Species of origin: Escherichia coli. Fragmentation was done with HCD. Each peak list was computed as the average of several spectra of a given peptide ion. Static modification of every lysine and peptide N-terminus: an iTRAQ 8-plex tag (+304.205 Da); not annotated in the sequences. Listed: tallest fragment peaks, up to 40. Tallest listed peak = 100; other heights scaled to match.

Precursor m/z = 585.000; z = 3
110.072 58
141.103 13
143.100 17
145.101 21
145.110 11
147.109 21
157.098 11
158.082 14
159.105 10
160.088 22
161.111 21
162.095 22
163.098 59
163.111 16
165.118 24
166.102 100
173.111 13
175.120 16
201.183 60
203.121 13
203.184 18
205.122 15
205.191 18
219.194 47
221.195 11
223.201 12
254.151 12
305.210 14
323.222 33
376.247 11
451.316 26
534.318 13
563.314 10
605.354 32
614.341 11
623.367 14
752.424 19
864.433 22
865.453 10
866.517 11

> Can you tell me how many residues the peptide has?
Length: 11 residues.

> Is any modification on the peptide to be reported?
No, none to report.

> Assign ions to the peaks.
y1 +K 451.316
y3 +GD 623.367
b1 +A 376.247
b3 +SA 534.318
b4 +A 605.354
b5 +F 752.424
imm. H 110.072
tag ion 305.210

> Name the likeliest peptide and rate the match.
ASAAFIQHGDK
Probability: 99%